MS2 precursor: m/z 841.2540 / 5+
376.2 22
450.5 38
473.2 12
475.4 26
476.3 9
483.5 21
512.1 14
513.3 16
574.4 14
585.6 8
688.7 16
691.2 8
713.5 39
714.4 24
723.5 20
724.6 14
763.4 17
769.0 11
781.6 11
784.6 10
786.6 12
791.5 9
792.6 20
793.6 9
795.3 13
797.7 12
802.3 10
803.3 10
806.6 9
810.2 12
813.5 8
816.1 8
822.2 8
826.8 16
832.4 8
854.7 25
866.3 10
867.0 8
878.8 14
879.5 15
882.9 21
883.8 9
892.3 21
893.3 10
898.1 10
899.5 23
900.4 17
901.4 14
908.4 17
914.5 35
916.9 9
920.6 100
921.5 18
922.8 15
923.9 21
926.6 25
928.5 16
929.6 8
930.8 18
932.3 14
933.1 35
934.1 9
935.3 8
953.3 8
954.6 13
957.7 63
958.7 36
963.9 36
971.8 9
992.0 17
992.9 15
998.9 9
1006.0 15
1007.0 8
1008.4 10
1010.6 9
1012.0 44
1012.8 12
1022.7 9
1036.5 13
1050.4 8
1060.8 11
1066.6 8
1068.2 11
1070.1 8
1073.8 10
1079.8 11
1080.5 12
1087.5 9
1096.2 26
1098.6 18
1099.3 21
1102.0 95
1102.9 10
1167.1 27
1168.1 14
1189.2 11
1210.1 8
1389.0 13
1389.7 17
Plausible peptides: {"[TMT6plex]-LGLPIGQGGFGC[Nethylmaleimide]IYLADTN[Deamidated]SSK[TMT6plex]PVGSDAPC[Nethylmaleimide]VVK[TMT6plex]": "uncertain, 40%", "[TMT6plex]-LGLPIGQGGFGC[Nethylmaleimide]IYLADTNSSK[TMT6plex]PVGSDAPC[Nethylmaleimide]VVK[TMT6plex] picked at isotope +1": "outside chance, 15%", "[TMT6plex]-LGLPIGQ[Deamidated]GGFGC[Nethylmaleimide]IYLADTNSSK[TMT6plex]PVGSDAPC[Nethylmaleimide]VVK[TMT6plex]": "outside chance, 10%", "something unlisted": "outside chance, 35%"}
Peak assignments for the first candidate:
- 376.2: y1
- 450.5: y5++
- 475.4: y2
- 476.3: y2 13C
- 513.3: b3
- 574.4: y3
- 713.5: y11++
- 723.5: b5
- 899.5: y5
- 957.7: b16++
- 1012.0: y23+++
- 1022.7: b9
- 1167.1: b20++

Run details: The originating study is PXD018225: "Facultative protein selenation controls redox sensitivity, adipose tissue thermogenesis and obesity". Organism(s): Mus musculus. Enzymatic digestion was performed using trypsin. Tandem mass spectra were obtained on LTQ Orbitrap Velos by means of CID fragmentation. Fragment tolerance: 0.5 m/z.